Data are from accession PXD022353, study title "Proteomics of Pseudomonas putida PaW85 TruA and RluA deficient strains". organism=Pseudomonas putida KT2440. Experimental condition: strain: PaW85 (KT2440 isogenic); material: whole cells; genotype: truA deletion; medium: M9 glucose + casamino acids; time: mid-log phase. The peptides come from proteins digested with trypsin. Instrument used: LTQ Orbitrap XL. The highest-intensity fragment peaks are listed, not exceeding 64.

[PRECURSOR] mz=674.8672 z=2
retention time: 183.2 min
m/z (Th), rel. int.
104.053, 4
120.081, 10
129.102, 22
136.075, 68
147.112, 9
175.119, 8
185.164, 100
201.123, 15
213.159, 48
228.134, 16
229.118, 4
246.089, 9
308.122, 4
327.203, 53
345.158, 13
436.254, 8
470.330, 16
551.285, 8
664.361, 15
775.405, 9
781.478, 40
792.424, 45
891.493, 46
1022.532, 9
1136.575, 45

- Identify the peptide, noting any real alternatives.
  - VLNMVQLDAFAK, 0.99

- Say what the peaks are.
  147.112 is y1, 436.254 is y4, 551.285 is y5, 664.361 is y6, 792.424 is y7, 891.493 is y8, 1022.532 is y9, 1136.575 is y10, 213.159 is b2, 327.203 is b3, 129.102 is y1-H2O, 201.123 is y2-NH3, 775.405 is y7-NH3, 185.164 is a2, 228.134 is internal LN, 229.118 is internal LD, 246.089 is internal NM, 345.158 is internal NMV, 104.053 is imm. M, 120.081 is imm. F

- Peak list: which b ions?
  b2 and b3.